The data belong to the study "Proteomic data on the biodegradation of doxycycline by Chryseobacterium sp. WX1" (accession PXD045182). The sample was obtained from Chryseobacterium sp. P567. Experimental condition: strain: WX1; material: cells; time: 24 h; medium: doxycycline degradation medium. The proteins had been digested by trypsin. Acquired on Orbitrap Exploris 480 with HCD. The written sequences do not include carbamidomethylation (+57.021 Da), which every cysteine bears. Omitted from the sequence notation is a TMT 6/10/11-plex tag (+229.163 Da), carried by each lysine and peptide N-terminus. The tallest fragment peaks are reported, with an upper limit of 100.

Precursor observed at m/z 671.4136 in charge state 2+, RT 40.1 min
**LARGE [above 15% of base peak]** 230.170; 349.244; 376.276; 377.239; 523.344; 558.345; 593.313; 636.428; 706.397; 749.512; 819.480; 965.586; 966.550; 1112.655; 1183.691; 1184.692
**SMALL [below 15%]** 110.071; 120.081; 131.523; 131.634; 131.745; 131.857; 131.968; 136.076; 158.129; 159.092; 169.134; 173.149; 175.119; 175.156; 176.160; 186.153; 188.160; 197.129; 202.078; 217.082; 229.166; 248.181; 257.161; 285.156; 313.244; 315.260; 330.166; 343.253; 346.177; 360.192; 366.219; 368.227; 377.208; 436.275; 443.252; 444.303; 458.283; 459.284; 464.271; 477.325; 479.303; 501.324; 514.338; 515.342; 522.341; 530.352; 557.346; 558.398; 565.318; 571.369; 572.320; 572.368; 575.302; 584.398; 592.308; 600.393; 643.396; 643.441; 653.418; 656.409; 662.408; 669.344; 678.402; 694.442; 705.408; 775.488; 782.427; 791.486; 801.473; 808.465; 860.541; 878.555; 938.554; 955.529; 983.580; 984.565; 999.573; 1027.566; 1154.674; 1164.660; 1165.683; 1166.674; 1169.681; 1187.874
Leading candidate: FSEIIFK (confident)
Molecular formula: C60[13C]8H106N10[15N]2O15; Share of listed intensity explained: 65%; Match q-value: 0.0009; Measured neutral mass: 1340.813 Da
Peak annotations:
376.276,y1
523.344,y2
636.428,y3
749.512,y4
878.555,y5
965.586,y6
377.239,b1
464.271,b2
593.313,b3
706.397,b4
819.480,b5
966.550,b6
860.541,y5-H2O
575.302,b3-H2O
801.473,b5-H2O
349.244,a1
436.275,a2
565.318,a3
678.402,a4
791.486,a5
938.554,a6
662.408,precursor-H2O++
217.082,internal SE
330.166,internal SEI
443.252,internal SEII
120.081,imm. F
230.170,intact tag